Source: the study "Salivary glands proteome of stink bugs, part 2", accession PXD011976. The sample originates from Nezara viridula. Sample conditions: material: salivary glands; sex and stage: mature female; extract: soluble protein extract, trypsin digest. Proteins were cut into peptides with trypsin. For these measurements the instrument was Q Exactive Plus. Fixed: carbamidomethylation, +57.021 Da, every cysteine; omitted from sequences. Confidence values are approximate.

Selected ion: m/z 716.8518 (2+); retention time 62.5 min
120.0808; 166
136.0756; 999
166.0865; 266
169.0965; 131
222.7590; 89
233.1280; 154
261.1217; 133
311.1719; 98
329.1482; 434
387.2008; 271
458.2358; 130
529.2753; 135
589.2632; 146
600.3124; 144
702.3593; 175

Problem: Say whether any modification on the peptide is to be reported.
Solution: No, none.

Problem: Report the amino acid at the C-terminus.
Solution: Phenylalanine, F.

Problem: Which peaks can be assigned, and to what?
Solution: y(1) +F (166.0865); y(2) +Y (329.1482); y(4) +PY (589.2632); b(4) (311.1719); b(5) +F (458.2358); b(6) +A (529.2753); b(7) +A (600.3124); internal AP (169.0965); internal PY-CO (233.1280); internal PY (261.1217); internal APAF (387.2008); F immonium (120.0808); Y immonium (136.0756)

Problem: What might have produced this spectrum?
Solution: AAPAFAAPFPYYF (very high)

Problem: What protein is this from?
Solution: Neuropeptide (NEZAVI_LOCUS7447, A0A9P0MP22), residues 126 to 138.

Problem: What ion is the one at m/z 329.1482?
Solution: m/z 329.1482 is assigned as y(2), that is, the last 2 residues (YF), charge 1+.

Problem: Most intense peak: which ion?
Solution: The annotation at m/z 136.0756 is Y immonium, which stands for the immonium ion of tyrosine.